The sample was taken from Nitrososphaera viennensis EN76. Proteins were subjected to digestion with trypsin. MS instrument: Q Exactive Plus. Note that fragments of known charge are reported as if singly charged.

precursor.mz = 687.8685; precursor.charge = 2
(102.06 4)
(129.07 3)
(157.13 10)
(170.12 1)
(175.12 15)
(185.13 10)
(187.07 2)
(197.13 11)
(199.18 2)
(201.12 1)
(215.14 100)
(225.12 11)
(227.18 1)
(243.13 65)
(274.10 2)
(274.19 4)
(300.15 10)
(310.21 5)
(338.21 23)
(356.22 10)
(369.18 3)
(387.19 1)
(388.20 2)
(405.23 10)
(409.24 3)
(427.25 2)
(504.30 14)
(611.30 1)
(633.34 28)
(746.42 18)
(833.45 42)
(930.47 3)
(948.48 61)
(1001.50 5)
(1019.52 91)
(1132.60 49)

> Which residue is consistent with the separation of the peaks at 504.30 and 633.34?
A gap of 129.04 fits glutamate (E), residue mass 129.04.

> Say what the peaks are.
102.06 is a1 | 157.13 is int(IA-CO) | 175.12 is y1 | 185.13 is int(IA) | 187.07 is int(AD) | 199.18 is int(II-CO) | 201.12 is int(SI) | 215.14 is a2 | 225.12 is b2-H2O | 227.18 is int(II) | 243.13 is b2 | 274.10 is int(ADS) | 274.19 is y2 | 300.15 is int(IAD) | 338.21 is b3-H2O | 356.22 is b3 | 387.19 is int(IADS) | 388.20 is y3-NH3 | 405.23 is y3 | 409.24 is b4-H2O | 427.25 is b4 | 504.30 is y4 | 611.30 is b6-H2O | 633.34 is y5 | 746.42 is y6 | 833.45 is y7 | 930.47 is y8-H2O | 948.48 is y8 | 1001.50 is y9-H2O | 1019.52 is y9 | 1132.60 is y10

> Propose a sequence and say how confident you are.
EIIADSIEVMVR, 0.99

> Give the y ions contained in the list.
y1, y2, y3, y4, y5, y6, y7, y8, y9 and y10.

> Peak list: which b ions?
b2, b3 and b4.

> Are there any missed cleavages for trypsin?
The peptide contains none.

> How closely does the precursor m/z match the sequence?
A theoretical m/z of 687.8685 puts the error at 0.0 ppm.